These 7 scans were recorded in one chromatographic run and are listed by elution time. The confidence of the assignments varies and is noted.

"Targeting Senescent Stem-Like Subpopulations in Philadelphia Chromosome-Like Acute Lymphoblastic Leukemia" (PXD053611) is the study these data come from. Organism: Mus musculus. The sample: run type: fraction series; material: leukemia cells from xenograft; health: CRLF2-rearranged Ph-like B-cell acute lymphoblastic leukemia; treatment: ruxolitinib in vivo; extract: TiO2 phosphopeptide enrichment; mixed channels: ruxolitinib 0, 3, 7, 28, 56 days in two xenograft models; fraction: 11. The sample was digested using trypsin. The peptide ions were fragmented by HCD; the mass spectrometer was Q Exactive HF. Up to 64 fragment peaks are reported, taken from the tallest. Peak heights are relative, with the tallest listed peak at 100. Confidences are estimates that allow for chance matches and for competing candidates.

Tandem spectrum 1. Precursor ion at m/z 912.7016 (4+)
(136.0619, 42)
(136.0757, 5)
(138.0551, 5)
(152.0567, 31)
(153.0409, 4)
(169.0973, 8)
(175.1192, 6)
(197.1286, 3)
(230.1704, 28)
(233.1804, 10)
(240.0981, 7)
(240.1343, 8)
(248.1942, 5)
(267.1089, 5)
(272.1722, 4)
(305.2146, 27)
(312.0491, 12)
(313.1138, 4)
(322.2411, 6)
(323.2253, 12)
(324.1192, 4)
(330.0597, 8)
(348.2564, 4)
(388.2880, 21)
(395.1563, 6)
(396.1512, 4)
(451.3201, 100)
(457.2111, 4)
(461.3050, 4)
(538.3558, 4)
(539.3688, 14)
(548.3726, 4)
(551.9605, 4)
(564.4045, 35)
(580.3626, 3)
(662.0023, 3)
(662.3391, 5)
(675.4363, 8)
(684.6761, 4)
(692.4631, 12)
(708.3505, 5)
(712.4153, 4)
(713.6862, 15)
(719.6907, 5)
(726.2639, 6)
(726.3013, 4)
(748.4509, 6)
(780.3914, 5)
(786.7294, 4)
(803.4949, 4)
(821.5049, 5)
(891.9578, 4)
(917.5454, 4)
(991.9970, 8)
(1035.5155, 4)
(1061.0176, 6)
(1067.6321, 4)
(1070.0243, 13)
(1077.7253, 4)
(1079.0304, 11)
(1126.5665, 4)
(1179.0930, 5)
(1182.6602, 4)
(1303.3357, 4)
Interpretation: [TMTpro]-SK[TMTpro]NEDRGEEEAESSISS[Phospho]TSN[Deamidated]EQLK[TMTpro]
Assignment confidence: 0.35
Not ruled out: [TMTpro]-SK[TMTpro]NEDRGEEEAESSISSTS[Phospho]NEQLK[TMTpro] via the M+1 peak (0.15); [TMTpro]-SK[TMTpro]NEDRGEEEAESSISS[Phospho]TSNEQLK[TMTpro] via the M+1 peak (0.10); [TMTpro]-SK[TMTpro]NEDRGEEEAESSISST[Phospho]SNEQLK[TMTpro] via the M+1 peak (0.10)
Ions assigned (first sequence):
(136.0619, 42) "unassigned"
(136.0757, 5) "unassigned"
(138.0551, 5) "unassigned"
(152.0567, 31) "unassigned"
(153.0409, 4) "unassigned"
(169.0973, 8) "unassigned"
(175.1192, 6) "unassigned"
(197.1286, 3) "unassigned"
(230.1704, 28) "unassigned"
(233.1804, 10) "unassigned"
(240.0981, 7) "unassigned"
(240.1343, 8) "unassigned"
(248.1942, 5) "unassigned"
(267.1089, 5) "unassigned"
(272.1722, 4) "unassigned"
(305.2146, 27) "intact tag"
(312.0491, 12) "unassigned"
(313.1138, 4) "unassigned"
(322.2411, 6) "unassigned"
(323.2253, 12) "unassigned"
(324.1192, 4) "unassigned"
(330.0597, 8) "unassigned"
(348.2564, 4) "unassigned"
(388.2880, 21) "unassigned"
(395.1563, 6) "unassigned"
(396.1512, 4) "unassigned"
(451.3201, 100) "y1"
(457.2111, 4) "unassigned"
(461.3050, 4) "unassigned"
(538.3558, 4) "unassigned"
(539.3688, 14) "unassigned"
(548.3726, 4) "unassigned"
(551.9605, 4) "b9+++"
(564.4045, 35) "y2"
(580.3626, 3) "unassigned"
(662.0023, 3) "unassigned"
(662.3391, 5) "unassigned"
(675.4363, 8) "y3-NH3"
(684.6761, 4) "unassigned"
(692.4631, 12) "y3"
(708.3505, 5) "unassigned"
(712.4153, 4) "unassigned"
(713.6862, 15) "unassigned"
(719.6907, 5) "b14+++"
(726.2639, 6) "unassigned"
(726.3013, 4) "unassigned"
(748.4509, 6) "unassigned"
(780.3914, 5) "unassigned"
(786.7294, 4) "unassigned"
(803.4949, 4) "y4-H2O"
(821.5049, 5) "y4"
(891.9578, 4) "b10++"
(917.5454, 4) "unassigned"
(991.9970, 8) "b12++"
(1035.5155, 4) "b13++"
(1061.0176, 6) "unassigned"
(1067.6321, 4) "b4"
(1070.0243, 13) "b14-H2O++"
(1077.7253, 4) "unassigned"
(1079.0304, 11) "b14++"
(1126.5665, 4) "b15-H2O++"
(1179.0930, 5) "b16++"
(1182.6602, 4) "b5"
(1303.3357, 4) "unassigned"

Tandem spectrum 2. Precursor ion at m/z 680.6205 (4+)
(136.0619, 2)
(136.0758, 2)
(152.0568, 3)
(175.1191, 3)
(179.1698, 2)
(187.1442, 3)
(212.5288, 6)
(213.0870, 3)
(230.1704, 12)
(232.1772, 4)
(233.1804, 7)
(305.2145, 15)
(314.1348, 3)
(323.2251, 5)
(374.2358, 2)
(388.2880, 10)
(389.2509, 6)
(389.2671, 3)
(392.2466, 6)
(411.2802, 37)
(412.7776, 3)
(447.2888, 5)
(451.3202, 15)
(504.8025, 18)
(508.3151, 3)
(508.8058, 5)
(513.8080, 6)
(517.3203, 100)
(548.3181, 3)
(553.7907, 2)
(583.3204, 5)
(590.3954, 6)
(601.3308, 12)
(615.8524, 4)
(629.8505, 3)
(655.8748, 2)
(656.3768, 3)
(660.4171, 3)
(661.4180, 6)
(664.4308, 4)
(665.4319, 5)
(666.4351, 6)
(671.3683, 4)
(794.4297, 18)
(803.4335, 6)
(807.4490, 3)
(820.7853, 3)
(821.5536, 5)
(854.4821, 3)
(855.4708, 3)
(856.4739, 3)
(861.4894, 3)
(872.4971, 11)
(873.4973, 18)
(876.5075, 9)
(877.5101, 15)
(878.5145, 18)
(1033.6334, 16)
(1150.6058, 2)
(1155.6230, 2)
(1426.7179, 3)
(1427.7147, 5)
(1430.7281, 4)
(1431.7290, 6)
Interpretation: [TMTpro]-SK[TMTpro]S[Phospho]DSYTLDPDTLRK[TMTpro] via the M+1 peak
Assignment confidence: 0.85
Not ruled out: [TMTpro]-S[Phospho]K[TMTpro]SDSYTLDPDTLRK[TMTpro] via the M+1 peak (0.05)
Source protein: E3 ubiquitin-protein ligase MYCBP2 (Mycbp2, Q7TPH6)
Organism: Mus musculus
Ions assigned (first sequence):
(136.0619, 2) "unassigned"
(136.0758, 2) "imm. Y"
(152.0568, 3) "unassigned"
(175.1191, 3) "unassigned"
(179.1698, 2) "unassigned"
(187.1442, 3) "unassigned"
(212.5288, 6) "unassigned"
(213.0870, 3) "DP internal"
(230.1704, 12) "unassigned"
(232.1772, 4) "unassigned"
(233.1804, 7) "unassigned"
(305.2145, 15) "intact tag"
(314.1348, 3) "PDT internal"
(323.2251, 5) "unassigned"
(374.2358, 2) "unassigned"
(388.2880, 10) "unassigned"
(389.2509, 6) "unassigned"
(389.2671, 3) "unassigned"
(392.2466, 6) "b1"
(411.2802, 37) "y4++"
(412.7776, 3) "b2++"
(447.2888, 5) "b3-H3PO4++"
(451.3202, 15) "y1"
(504.8025, 18) "b4-H3PO4++"
(508.3151, 3) "y6-H2O++"
(508.8058, 5) "y6-NH3++"
(513.8080, 6) "unassigned"
(517.3203, 100) "y6++"
(548.3181, 3) "b5-H3PO4++"
(553.7907, 2) "b4++"
(583.3204, 5) "PDTLR internal"
(590.3954, 6) "y2-NH3"
(601.3308, 12) "unassigned"
(615.8524, 4) "unassigned"
(629.8505, 3) "b6-H3PO4++"
(655.8748, 2) "precursor-H3PO4++++"
(656.3768, 3) "unassigned"
(660.4171, 3) "unassigned"
(661.4180, 6) "unassigned"
(664.4308, 4) "unassigned"
(665.4319, 5) "unassigned"
(666.4351, 6) "unassigned"
(671.3683, 4) "unassigned"
(794.4297, 18) "b9-H3PO4++"
(803.4335, 6) "unassigned"
(807.4490, 3) "unassigned"
(820.7853, 3) "unassigned"
(821.5536, 5) "y4"
(854.4821, 3) "unassigned"
(855.4708, 3) "unassigned"
(856.4739, 3) "unassigned"
(861.4894, 3) "unassigned"
(872.4971, 11) "unassigned"
(873.4973, 18) "unassigned"
(876.5075, 9) "unassigned"
(877.5101, 15) "unassigned"
(878.5145, 18) "unassigned"
(1033.6334, 16) "y6"
(1150.6058, 2) "unassigned"
(1155.6230, 2) "unassigned"
(1426.7179, 3) "unassigned"
(1427.7147, 5) "unassigned"
(1430.7281, 4) "unassigned"
(1431.7290, 6) "unassigned"

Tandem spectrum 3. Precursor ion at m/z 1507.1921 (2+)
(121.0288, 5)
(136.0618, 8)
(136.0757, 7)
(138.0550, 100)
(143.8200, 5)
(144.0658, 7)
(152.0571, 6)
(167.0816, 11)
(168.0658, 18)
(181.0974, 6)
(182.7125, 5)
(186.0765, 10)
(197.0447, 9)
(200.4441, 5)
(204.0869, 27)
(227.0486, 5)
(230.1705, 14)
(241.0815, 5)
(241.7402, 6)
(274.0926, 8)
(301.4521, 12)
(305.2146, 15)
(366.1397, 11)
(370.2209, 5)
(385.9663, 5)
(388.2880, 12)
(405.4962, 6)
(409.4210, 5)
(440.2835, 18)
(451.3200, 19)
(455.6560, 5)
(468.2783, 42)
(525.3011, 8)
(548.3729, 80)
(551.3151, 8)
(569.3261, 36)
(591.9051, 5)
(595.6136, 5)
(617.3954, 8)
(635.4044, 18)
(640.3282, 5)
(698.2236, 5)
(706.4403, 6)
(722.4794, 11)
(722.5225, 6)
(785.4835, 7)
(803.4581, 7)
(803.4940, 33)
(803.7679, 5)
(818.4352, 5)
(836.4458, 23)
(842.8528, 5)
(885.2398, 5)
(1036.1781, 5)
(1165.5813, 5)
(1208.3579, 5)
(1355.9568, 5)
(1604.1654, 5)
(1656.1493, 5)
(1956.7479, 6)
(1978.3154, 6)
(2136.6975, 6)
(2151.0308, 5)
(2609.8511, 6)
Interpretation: [TMTpro]-YTPTS[Phospho]PSYSPSSPEYT[Phospho]PASPK[TMTpro] via the M+1 peak
Assignment confidence: 0.35
Not ruled out: [TMTpro]-YTPTS[Phospho]PSYS[Phospho]PSSPEYTPASPK[TMTpro] via the M+1 peak (0.05); [TMTpro]-YTPTS[Phospho]PSYSPSS[Phospho]PEYTPASPK[TMTpro] via the M+1 peak (0.05); [TMTpro]-YTPTSPSYS[Phospho]PSSPEYT[Phospho]PASPK[TMTpro] via the M+1 peak (0.05)
Ions assigned (first sequence):
(121.0288, 5) "unassigned"
(136.0618, 8) "unassigned"
(136.0757, 7) "imm. Y"
(138.0550, 100) "unassigned"
(143.8200, 5) "unassigned"
(144.0658, 7) "unassigned"
(152.0571, 6) "unassigned"
(167.0816, 11) "unassigned"
(168.0658, 18) "unassigned"
(181.0974, 6) "unassigned"
(182.7125, 5) "unassigned"
(186.0765, 10) "unassigned"
(197.0447, 9) "unassigned"
(200.4441, 5) "unassigned"
(204.0869, 27) "unassigned"
(227.0486, 5) "unassigned"
(230.1705, 14) "unassigned"
(241.0815, 5) "unassigned"
(241.7402, 6) "unassigned"
(274.0926, 8) "unassigned"
(301.4521, 12) "unassigned"
(305.2146, 15) "intact tag"
(366.1397, 11) "unassigned"
(370.2209, 5) "unassigned"
(385.9663, 5) "unassigned"
(388.2880, 12) "unassigned"
(405.4962, 6) "unassigned"
(409.4210, 5) "unassigned"
(440.2835, 18) "a1"
(451.3200, 19) "y1"
(455.6560, 5) "unassigned"
(468.2783, 42) "b1"
(525.3011, 8) "unassigned"
(548.3729, 80) "y2"
(551.3151, 8) "b2-H2O"
(569.3261, 36) "b2"
(591.9051, 5) "unassigned"
(595.6136, 5) "unassigned"
(617.3954, 8) "y3-H2O"
(635.4044, 18) "y3"
(640.3282, 5) "unassigned"
(698.2236, 5) "unassigned"
(706.4403, 6) "y4"
(722.4794, 11) "unassigned"
(722.5225, 6) "unassigned"
(785.4835, 7) "y5-H2O"
(803.4581, 7) "unassigned"
(803.4940, 33) "y5"
(803.7679, 5) "unassigned"
(818.4352, 5) "unassigned"
(836.4458, 23) "b5-H3PO4"
(842.8528, 5) "unassigned"
(885.2398, 5) "unassigned"
(1036.1781, 5) "unassigned"
(1165.5813, 5) "unassigned"
(1208.3579, 5) "unassigned"
(1355.9568, 5) "unassigned"
(1604.1654, 5) "unassigned"
(1656.1493, 5) "unassigned"
(1956.7479, 6) "unassigned"
(1978.3154, 6) "unassigned"
(2136.6975, 6) "unassigned"
(2151.0308, 5) "unassigned"
(2609.8511, 6) "unassigned"

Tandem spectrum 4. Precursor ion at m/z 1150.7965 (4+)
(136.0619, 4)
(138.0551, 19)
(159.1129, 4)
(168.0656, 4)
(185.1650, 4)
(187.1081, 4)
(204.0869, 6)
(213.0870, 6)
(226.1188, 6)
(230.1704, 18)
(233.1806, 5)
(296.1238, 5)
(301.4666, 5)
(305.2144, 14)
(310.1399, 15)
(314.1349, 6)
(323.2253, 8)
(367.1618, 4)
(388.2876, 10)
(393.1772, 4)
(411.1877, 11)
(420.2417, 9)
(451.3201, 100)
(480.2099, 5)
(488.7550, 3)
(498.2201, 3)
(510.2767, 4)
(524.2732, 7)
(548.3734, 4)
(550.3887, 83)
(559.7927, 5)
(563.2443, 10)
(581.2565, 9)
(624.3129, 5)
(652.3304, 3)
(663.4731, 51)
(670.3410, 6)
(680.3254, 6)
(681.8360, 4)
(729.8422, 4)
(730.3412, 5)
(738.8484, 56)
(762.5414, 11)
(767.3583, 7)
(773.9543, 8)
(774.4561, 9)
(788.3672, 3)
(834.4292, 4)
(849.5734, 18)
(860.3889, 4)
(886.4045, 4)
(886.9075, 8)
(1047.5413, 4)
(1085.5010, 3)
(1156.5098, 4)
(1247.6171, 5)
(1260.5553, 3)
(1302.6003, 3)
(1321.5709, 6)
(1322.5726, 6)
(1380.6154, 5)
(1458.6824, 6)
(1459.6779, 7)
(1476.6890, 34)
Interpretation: [TMTpro]-DREEAAAAENDPES[Phospho]PAEAS[Phospho]DHGLPQPPDTSTVSVIVK[TMTpro] via the M+2 peak
Assignment confidence: 0.55
Not ruled out: [TMTpro]-DREEAAAAENDPES[Phospho]PAEASDHGLPQPPDTS[Phospho]TVSVIVK[TMTpro] via the M+2 peak (0.10); [TMTpro]-DREEAAAAENDPES[Phospho]PAEASDHGLPQPPDT[Phospho]STVSVIVK[TMTpro] via the M+2 peak (0.10); [TMTpro]-DREEAAAAENDPES[Phospho]PAEASDHGLPQPPDTST[Phospho]VSVIVK[TMTpro] via the M+2 peak (0.10)
Ions assigned (first sequence):
(136.0619, 4) "unassigned"
(138.0551, 19) "unassigned"
(159.1129, 4) "VS-CO internal"
(168.0656, 4) "unassigned"
(185.1650, 4) "unassigned"
(187.1081, 4) "VS internal"
(204.0869, 6) "unassigned"
(213.0870, 6) "DP internal"
(226.1188, 6) "PQ internal"
(230.1704, 18) "unassigned"
(233.1806, 5) "unassigned"
(296.1238, 5) "PDT-H2O internal"
(301.4666, 5) "unassigned"
(305.2144, 14) "intact tag"
(310.1399, 15) "PPD internal"
(314.1349, 6) "PDT internal"
(323.2253, 8) "unassigned"
(367.1618, 4) "unassigned"
(388.2876, 10) "unassigned"
(393.1772, 4) "unassigned"
(411.1877, 11) "PPDT internal"
(420.2417, 9) "b1"
(451.3201, 100) "y1"
(480.2099, 5) "unassigned"
(488.7550, 3) "b6++"
(498.2201, 3) "PPDTS internal"
(510.2767, 4) "unassigned"
(524.2732, 7) "b7++"
(548.3734, 4) "unassigned"
(550.3887, 83) "y2"
(559.7927, 5) "b8++"
(563.2443, 10) "unassigned"
(581.2565, 9) "unassigned"
(624.3129, 5) "b9++"
(652.3304, 3) "unassigned"
(663.4731, 51) "y3"
(670.3410, 6) "unassigned"
(680.3254, 6) "unassigned"
(681.8360, 4) "unassigned"
(729.8422, 4) "b11-H2O++"
(730.3412, 5) "b11-NH3++"
(738.8484, 56) "b11++"
(762.5414, 11) "y4"
(767.3583, 7) "unassigned"
(773.9543, 8) "y12++"
(774.4561, 9) "y12++ isotope"
(788.3672, 3) "unassigned"
(834.4292, 4) "b4"
(849.5734, 18) "y5"
(860.3889, 4) "unassigned"
(886.4045, 4) "b14-H3PO4++"
(886.9075, 8) "b14-H3PO4++ isotope"
(1047.5413, 4) "b7"
(1085.5010, 3) "unassigned"
(1156.5098, 4) "unassigned"
(1247.6171, 5) "b9"
(1260.5553, 3) "unassigned"
(1302.6003, 3) "unassigned"
(1321.5709, 6) "unassigned"
(1322.5726, 6) "unassigned"
(1380.6154, 5) "unassigned"
(1458.6824, 6) "b11-H2O"
(1459.6779, 7) "b11-H2O isotope"
(1476.6890, 34) "b11"

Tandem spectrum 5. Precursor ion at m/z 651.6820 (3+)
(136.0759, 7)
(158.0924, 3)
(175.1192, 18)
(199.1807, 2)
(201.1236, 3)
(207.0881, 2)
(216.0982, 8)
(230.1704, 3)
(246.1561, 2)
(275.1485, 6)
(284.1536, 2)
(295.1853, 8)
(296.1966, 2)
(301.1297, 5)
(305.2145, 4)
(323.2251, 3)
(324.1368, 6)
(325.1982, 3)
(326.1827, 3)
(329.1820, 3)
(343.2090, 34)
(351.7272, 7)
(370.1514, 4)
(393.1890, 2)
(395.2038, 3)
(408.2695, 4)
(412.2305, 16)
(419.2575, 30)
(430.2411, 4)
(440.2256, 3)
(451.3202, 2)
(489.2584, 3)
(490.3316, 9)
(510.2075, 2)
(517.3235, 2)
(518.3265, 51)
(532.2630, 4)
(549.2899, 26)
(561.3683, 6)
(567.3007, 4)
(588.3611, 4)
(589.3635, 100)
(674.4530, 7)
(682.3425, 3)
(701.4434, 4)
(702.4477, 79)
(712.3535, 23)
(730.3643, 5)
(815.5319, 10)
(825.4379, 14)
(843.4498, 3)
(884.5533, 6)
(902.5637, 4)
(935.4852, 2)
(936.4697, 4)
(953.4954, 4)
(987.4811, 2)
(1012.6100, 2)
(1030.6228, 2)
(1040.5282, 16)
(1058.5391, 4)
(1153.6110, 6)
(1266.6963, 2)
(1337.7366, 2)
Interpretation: [TMTpro]-PRGSQSSETQRTSAR via the M+1 peak
Assignment confidence: 0.35
Ions assigned:
(136.0759, 7) "unassigned"
(158.0924, 3) "y1-NH3"
(175.1192, 18) "y1"
(199.1807, 2) "unassigned"
(201.1236, 3) "unassigned"
(207.0881, 2) "unassigned"
(216.0982, 8) "unassigned"
(230.1704, 3) "unassigned"
(246.1561, 2) "y2"
(275.1485, 6) "unassigned"
(284.1536, 2) "unassigned"
(295.1853, 8) "unassigned"
(296.1966, 2) "unassigned"
(301.1297, 5) "unassigned"
(305.2145, 4) "intact tag"
(323.2251, 3) "unassigned"
(324.1368, 6) "unassigned"
(325.1982, 3) "unassigned"
(326.1827, 3) "unassigned"
(329.1820, 3) "unassigned"
(343.2090, 34) "unassigned"
(351.7272, 7) "unassigned"
(370.1514, 4) "unassigned"
(393.1890, 2) "unassigned"
(395.2038, 3) "unassigned"
(408.2695, 4) "unassigned"
(412.2305, 16) "unassigned"
(419.2575, 30) "unassigned"
(430.2411, 4) "unassigned"
(440.2256, 3) "unassigned"
(451.3202, 2) "unassigned"
(489.2584, 3) "unassigned"
(490.3316, 9) "unassigned"
(510.2075, 2) "unassigned"
(517.3235, 2) "unassigned"
(518.3265, 51) "unassigned"
(532.2630, 4) "unassigned"
(549.2899, 26) "unassigned"
(561.3683, 6) "unassigned"
(567.3007, 4) "b8++"
(588.3611, 4) "unassigned"
(589.3635, 100) "unassigned"
(674.4530, 7) "unassigned"
(682.3425, 3) "unassigned"
(701.4434, 4) "unassigned"
(702.4477, 79) "unassigned"
(712.3535, 23) "unassigned"
(730.3643, 5) "unassigned"
(815.5319, 10) "unassigned"
(825.4379, 14) "unassigned"
(843.4498, 3) "unassigned"
(884.5533, 6) "unassigned"
(902.5637, 4) "unassigned"
(935.4852, 2) "unassigned"
(936.4697, 4) "unassigned"
(953.4954, 4) "unassigned"
(987.4811, 2) "unassigned"
(1012.6100, 2) "unassigned"
(1030.6228, 2) "unassigned"
(1040.5282, 16) "unassigned"
(1058.5391, 4) "unassigned"
(1153.6110, 6) "unassigned"
(1266.6963, 2) "unassigned"
(1337.7366, 2) "unassigned"

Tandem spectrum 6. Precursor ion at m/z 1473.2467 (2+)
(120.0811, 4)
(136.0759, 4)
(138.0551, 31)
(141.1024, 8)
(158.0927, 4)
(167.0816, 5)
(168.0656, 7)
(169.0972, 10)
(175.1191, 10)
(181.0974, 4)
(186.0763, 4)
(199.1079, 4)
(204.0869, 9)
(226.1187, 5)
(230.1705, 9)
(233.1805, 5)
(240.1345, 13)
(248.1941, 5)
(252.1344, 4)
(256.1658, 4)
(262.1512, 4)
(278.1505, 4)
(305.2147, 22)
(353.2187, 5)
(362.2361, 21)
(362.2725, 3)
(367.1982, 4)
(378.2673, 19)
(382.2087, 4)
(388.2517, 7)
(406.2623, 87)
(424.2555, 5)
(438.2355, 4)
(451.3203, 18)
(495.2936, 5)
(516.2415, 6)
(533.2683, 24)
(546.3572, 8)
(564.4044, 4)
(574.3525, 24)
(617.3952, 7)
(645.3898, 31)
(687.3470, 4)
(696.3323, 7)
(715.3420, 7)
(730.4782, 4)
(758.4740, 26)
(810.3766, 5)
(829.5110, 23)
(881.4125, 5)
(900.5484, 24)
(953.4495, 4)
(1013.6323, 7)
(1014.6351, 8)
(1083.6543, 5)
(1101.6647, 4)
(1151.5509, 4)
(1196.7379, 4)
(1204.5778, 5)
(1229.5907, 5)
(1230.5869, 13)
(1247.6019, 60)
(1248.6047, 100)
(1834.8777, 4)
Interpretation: [TMTpro]-TPAALAALSLTGSGT[Phospho]PPTAANYPSSSR via the M+2 peak
Assignment confidence: 0.50
Not ruled out: [TMTpro]-TPAALAALS[Phospho]LTGSGTPPTAANYPSSSR via the M+2 peak (0.20); [TMTpro]-TPAALAALSLTGS[Phospho]GTPPTAANYPSSSR via the M+2 peak (0.15); [TMTpro]-TPAALAALSLT[Phospho]GSGTPPTAANYPSSSR via the M+2 peak (0.10)
Source protein: Serine/arginine repetitive matrix protein 2 (Srrm2, Q8BTI8)
Organism: Mus musculus
Ions assigned (first sequence):
(120.0811, 4) "unassigned"
(136.0759, 4) "imm. Y"
(138.0551, 31) "unassigned"
(141.1024, 8) "PA-CO internal"
(158.0927, 4) "y1-NH3"
(167.0816, 5) "unassigned"
(168.0656, 7) "unassigned"
(169.0972, 10) "PA internal"
(175.1191, 10) "y1"
(181.0974, 4) "PT-H2O internal"
(186.0763, 4) "unassigned"
(199.1079, 4) "PT internal"
(204.0869, 9) "unassigned"
(226.1187, 5) "unassigned"
(230.1705, 9) "unassigned"
(233.1805, 5) "unassigned"
(240.1345, 13) "PAA internal"
(248.1941, 5) "unassigned"
(252.1344, 4) "unassigned"
(256.1658, 4) "AAL internal"
(262.1512, 4) "y2"
(278.1505, 4) "unassigned"
(305.2147, 22) "intact tag"
(353.2187, 5) "PAAL internal"
(362.2361, 21) "unassigned"
(362.2725, 3) "unassigned"
(367.1982, 4) "PPTA internal"
(378.2673, 19) "a1"
(382.2087, 4) "unassigned"
(388.2517, 7) "unassigned"
(406.2623, 87) "b1"
(424.2555, 5) "PAALA internal"
(438.2355, 4) "PPTAA internal"
(451.3203, 18) "unassigned"
(495.2936, 5) "PAALAA internal"
(516.2415, 6) "y5-NH3"
(533.2683, 24) "y5"
(546.3572, 8) "a3"
(564.4044, 4) "unassigned"
(574.3525, 24) "b3"
(617.3952, 7) "a4"
(645.3898, 31) "b4"
(687.3470, 4) "unassigned"
(696.3323, 7) "y6"
(715.3420, 7) "unassigned"
(730.4782, 4) "a5"
(758.4740, 26) "b5"
(810.3766, 5) "y7"
(829.5110, 23) "b6"
(881.4125, 5) "y8"
(900.5484, 24) "b7"
(953.4495, 4) "unassigned"
(1013.6323, 7) "b8"
(1014.6351, 8) "b8 isotope"
(1083.6543, 5) "unassigned"
(1101.6647, 4) "unassigned"
(1151.5509, 4) "unassigned"
(1196.7379, 4) "unassigned"
(1204.5778, 5) "unassigned"
(1229.5907, 5) "y12-H2O"
(1230.5869, 13) "y12-NH3"
(1247.6019, 60) "y12"
(1248.6047, 100) "y12 isotope"
(1834.8777, 4) "unassigned"

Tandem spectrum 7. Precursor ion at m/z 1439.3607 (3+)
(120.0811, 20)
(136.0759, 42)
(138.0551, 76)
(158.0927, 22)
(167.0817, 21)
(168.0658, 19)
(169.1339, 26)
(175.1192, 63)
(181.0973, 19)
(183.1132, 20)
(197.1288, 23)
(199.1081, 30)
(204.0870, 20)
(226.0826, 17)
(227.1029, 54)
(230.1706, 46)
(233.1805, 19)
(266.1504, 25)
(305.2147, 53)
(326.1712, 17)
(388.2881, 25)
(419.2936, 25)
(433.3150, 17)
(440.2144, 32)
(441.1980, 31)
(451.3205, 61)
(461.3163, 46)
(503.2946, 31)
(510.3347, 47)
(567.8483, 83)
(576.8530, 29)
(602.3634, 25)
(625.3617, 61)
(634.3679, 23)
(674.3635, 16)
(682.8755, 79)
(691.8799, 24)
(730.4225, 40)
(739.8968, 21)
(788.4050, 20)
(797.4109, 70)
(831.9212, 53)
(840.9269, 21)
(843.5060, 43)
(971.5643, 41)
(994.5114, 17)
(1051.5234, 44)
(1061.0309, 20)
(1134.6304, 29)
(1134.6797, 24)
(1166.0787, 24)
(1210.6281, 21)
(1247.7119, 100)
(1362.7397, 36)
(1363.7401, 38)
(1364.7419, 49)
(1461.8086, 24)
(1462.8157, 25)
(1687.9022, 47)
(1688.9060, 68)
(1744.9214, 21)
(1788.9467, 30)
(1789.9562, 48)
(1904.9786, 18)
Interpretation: [TMTpro]-RK[TMTpro]GS[Phospho]DDDGGDSPVQDIDT[Phospho]PEVDLYQLQVNTLR via the M+2 peak
Assignment confidence: 0.90
Not ruled out: [TMTpro]-RK[TMTpro]GS[Phospho]DDDGGDS[Phospho]PVQDIDTPEVDLYQLQVNTLR via the M+2 peak (0.10)
Source protein: Histone deacetylase complex subunit SAP30 (Sap30, O88574)
Organism: Mus musculus
Ions assigned (first sequence):
(120.0811, 20) "unassigned"
(136.0759, 42) "imm. Y"
(138.0551, 76) "unassigned"
(158.0927, 22) "y1-NH3"
(167.0817, 21) "unassigned"
(168.0658, 19) "unassigned"
(169.1339, 26) "PV-CO internal"
(175.1192, 63) "y1"
(181.0973, 19) "unassigned"
(183.1132, 20) "unassigned"
(197.1288, 23) "PV internal"
(199.1081, 30) "PE-CO internal"
(204.0870, 20) "unassigned"
(226.0826, 17) "unassigned"
(227.1029, 54) "PE internal"
(230.1706, 46) "unassigned"
(233.1805, 19) "unassigned"
(266.1504, 25) "unassigned"
(305.2147, 53) "intact tag"
(326.1712, 17) "PEV internal"
(388.2881, 25) "unassigned"
(419.2936, 25) "unassigned"
(433.3150, 17) "unassigned"
(440.2144, 32) "PVQD internal"
(441.1980, 31) "PEVD internal"
(451.3205, 61) "unassigned"
(461.3163, 46) "b1"
(503.2946, 31) "y4"
(510.3347, 47) "b4-H3PO4++"
(567.8483, 83) "b5-H3PO4++"
(576.8530, 29) "unassigned"
(602.3634, 25) "y5"
(625.3617, 61) "b6-H3PO4++"
(634.3679, 23) "unassigned"
(674.3635, 16) "unassigned"
(682.8755, 79) "b7-H3PO4++"
(691.8799, 24) "unassigned"
(730.4225, 40) "y6"
(739.8968, 21) "b9-H3PO4++"
(788.4050, 20) "unassigned"
(797.4109, 70) "b10-H3PO4++"
(831.9212, 53) "unassigned"
(840.9269, 21) "b11-H3PO4++"
(843.5060, 43) "y7"
(971.5643, 41) "y8"
(994.5114, 17) "unassigned"
(1051.5234, 44) "unassigned"
(1061.0309, 20) "unassigned"
(1134.6304, 29) "y9"
(1134.6797, 24) "b5-H3PO4"
(1166.0787, 24) "unassigned"
(1210.6281, 21) "unassigned"
(1247.7119, 100) "y10"
(1362.7397, 36) "y11"
(1363.7401, 38) "y11 isotope"
(1364.7419, 49) "b7-H3PO4"
(1461.8086, 24) "y12"
(1462.8157, 25) "y12 isotope"
(1687.9022, 47) "y14"
(1688.9060, 68) "y14 isotope"
(1744.9214, 21) "unassigned"
(1788.9467, 30) "unassigned"
(1789.9562, 48) "unassigned"
(1904.9786, 18) "unassigned"